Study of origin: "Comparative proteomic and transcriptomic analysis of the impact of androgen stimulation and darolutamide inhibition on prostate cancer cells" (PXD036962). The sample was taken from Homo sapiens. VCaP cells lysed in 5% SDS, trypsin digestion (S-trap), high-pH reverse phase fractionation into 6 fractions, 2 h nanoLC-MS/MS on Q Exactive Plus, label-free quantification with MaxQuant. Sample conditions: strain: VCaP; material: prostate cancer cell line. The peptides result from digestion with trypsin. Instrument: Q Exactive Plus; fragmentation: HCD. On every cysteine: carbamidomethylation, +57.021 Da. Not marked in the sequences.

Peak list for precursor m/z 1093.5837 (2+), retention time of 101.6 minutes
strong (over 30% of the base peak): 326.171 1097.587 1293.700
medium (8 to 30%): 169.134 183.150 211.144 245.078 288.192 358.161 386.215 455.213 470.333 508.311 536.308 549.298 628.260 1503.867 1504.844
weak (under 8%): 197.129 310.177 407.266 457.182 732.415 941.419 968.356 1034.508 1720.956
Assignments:
470.33	y4
1097.59	y10
549.30	y10^2
1293.70	y12
1503.87	y14
245.08	b2
358.16	b3
455.21	b4
326.17	int PLD
407.27	int PLPV
536.31	int PLDPL
628.26	int PTEEGN
Peptide: [+27.9949]-SELPLDPLPVPTEEGNPLLK - doubtful; S[+27.9949]ELPLDPLPVPTEEGNPLLK - doubtful
These differ only in where the modification sits.
Precursor neutral mass: 2185.153 Da